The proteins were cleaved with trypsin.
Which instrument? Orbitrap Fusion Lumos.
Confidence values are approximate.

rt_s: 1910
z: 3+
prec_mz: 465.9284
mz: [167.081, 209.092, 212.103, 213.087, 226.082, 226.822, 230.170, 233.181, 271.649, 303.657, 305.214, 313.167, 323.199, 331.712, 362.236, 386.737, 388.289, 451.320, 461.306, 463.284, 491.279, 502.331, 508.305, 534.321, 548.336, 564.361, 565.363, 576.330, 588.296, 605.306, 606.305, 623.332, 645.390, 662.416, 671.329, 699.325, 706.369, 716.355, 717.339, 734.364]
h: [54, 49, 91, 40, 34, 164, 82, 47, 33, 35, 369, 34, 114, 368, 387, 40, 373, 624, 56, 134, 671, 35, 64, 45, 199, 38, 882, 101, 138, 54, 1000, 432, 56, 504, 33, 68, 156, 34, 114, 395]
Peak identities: 451.32 = y1 +K(+304.21), 565.36 = y2 +N, 662.42 = y3 +P, 331.71 = y3^2, 362.24 = b1 +(+304.21)-G, 491.28 = b2 +E, 606.31 = b3 +D, 734.36 = b4 +Q, 548.34 = y2-NH3, 645.39 = y3-NH3, 323.20 = y3-NH3^2, 588.30 = b3-H2O, 716.36 = b4-H2O, 717.34 = b4-NH3, 463.28 = a2, 706.37 = a4, 212.10 = PN internal, 305.21 = intact tag
Best hit: (+304.21)-GEDQPNK(+304.21)
Certainty: 0.99
Alternative assignments: none
Calculated mass: 1394.7651 Da
Precursor mass error: -1.2 ppm
Bond coverage: 6 of 6
Observed mass: 1394.763 Da